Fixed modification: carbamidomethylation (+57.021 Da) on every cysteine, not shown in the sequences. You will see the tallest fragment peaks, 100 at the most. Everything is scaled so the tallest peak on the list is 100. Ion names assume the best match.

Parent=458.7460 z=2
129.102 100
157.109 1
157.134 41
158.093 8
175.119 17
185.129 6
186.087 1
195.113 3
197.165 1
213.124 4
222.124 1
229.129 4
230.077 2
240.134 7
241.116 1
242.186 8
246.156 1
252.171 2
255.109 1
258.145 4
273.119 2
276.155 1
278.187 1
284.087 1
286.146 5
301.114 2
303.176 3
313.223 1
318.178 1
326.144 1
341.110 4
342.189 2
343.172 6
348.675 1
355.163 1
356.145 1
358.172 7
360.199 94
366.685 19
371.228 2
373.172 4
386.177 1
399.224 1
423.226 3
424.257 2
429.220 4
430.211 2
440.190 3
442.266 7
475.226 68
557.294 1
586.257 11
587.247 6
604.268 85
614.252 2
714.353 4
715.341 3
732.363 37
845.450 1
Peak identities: none
Proposed sequence: unknown
Measured neutral mass: 915.477 Da

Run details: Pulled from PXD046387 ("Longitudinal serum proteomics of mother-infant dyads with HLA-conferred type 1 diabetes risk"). organism=Homo sapiens. Sample conditions: material: serum; clinical group: HLA-conferred type 1 diabetes risk. enzyme=trypsin. MS/MS on Q Exactive HF, fragmentation by HCD.